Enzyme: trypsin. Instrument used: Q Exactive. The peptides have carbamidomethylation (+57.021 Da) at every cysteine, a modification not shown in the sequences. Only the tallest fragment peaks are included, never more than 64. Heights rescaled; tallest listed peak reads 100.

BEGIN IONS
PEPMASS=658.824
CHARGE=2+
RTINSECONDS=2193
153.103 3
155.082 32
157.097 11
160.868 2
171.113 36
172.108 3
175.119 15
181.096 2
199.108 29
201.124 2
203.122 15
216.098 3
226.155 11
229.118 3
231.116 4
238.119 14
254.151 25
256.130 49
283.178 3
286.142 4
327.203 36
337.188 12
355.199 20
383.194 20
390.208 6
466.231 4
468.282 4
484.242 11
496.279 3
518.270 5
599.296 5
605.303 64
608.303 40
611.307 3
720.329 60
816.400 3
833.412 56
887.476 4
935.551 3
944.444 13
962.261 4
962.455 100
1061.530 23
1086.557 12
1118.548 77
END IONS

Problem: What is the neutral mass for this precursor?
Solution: The neutral mass is 1315.633 Da, from (m/z − 1.00728) × 2.

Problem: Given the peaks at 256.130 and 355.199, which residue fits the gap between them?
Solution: The match is valine (V): gap 99.069, residue mass 99.068.

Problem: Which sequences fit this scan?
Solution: TPGVEIDSQSQR
Certainty: secure

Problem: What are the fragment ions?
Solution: 175.12 is y1+, 390.21 is y3+, 518.27 is y4+, 605.30 is y5+, 720.33 is y6+, 833.41 is y7+, 962.46 is y8+, 1061.53 is y9+, 1118.55 is y10+, 608.30 is y11++, 199.11 is b2+, 256.13 is b3+, 355.20 is b4+, 484.24 is b5+, 944.44 is y8-H2O+, 599.30 is y11-H2O++, 181.10 is b2-H2O+, 238.12 is b3-H2O+, 337.19 is b4-H2O+, 466.23 is b5-H2O+, 171.11 is a2+, 327.20 is a4+, 155.08 is internal PG, 157.10 is internal GV, 201.12 is internal VE-CO, 216.10 is internal SQ, 229.12 is internal VE, 254.15 is internal PGV, 286.14 is internal GVE, 383.19 is internal PGVE, 496.28 is internal PGVEI, 611.31 is internal PGVEID

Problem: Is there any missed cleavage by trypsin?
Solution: No.